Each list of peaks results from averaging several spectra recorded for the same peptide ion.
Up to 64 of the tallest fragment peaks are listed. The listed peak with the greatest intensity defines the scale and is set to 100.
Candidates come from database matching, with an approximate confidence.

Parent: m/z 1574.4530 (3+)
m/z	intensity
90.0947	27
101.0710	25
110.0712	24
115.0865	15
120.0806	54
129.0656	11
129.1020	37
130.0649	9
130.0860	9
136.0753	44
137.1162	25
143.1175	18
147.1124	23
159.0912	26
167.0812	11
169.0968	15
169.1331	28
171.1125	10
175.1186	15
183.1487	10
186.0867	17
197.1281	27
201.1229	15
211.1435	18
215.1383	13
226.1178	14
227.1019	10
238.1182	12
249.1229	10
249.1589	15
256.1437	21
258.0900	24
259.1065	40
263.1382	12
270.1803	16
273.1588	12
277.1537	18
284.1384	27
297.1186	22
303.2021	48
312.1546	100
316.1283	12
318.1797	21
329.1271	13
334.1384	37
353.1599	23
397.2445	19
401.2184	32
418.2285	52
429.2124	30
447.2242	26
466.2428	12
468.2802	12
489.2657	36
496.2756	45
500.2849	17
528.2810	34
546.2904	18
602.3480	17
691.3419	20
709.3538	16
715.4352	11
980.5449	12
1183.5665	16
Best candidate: EFGLVYLEGQQPWSLPVDIALPC[+57.0215]ATQN[+0.9840]ELDVDAAHQLIAN[+0.9840]GVK, probability 0.90
Modified residues: carbamidomethylation on C23, deamidation on N27 and deamidation on N40
Chemical formula: C212H326N52O68S
Theoretical neutral mass: 4720.3371 Da
Intensity explained: 80%
Bonds covered: 12 of 42
Protein's organism: Escherichia coli
Residues whose order the peaks leave open: E1-G3, L7-L21, P22-A34, H35-Q36, G41-V42
What each peak is: 147.1124 y1; 303.2021 y3; 418.2285 y4; 489.2657 y5; 602.3480 y6; 715.4352 y7; 980.5449 y9; 1183.5665 y22++; 334.1384 b3; 447.2242 b4; 546.2904 b5; 709.3538 b6; 129.1020 y1-H2O; 130.0860 y1-NH3; 259.1065 b2-H2O; 316.1283 b3-H2O; 429.2124 b4-H2O; 528.2810 b5-H2O; 691.3419 b6-H2O; 249.1229 a2; 143.1175 internal-GL-CO; 169.1331 internal-PV-CO; 171.1125 internal-GL; 183.1487 internal-LP-CO; 186.0867 internal-GQ; 197.1281 internal-PV; 201.1229 internal-SL; 211.1435 internal-LP; 226.1178 internal-QP; 249.1589 internal-YL-CO; 256.1437 internal-PW-CO; 258.0900 internal-PC[+57.0215]; 263.1382 internal-VY; 270.1803 internal-GLV; 277.1537 internal-YL; 284.1384 internal-PW; 312.1546 internal-PVD; 318.1797 internal-FGL; 329.1271 internal-PC[+57.0215]A; 397.2445 internal-SLPV; 496.2756 internal-PVDIA; 101.0710 Imm-Q; 110.0712 Imm-H; 120.0806 Imm-F; 136.0753 Imm-Y; 159.0912 Imm-W

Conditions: This one is from Escherichia coli. The spectra were recorded with HCD fragmentation.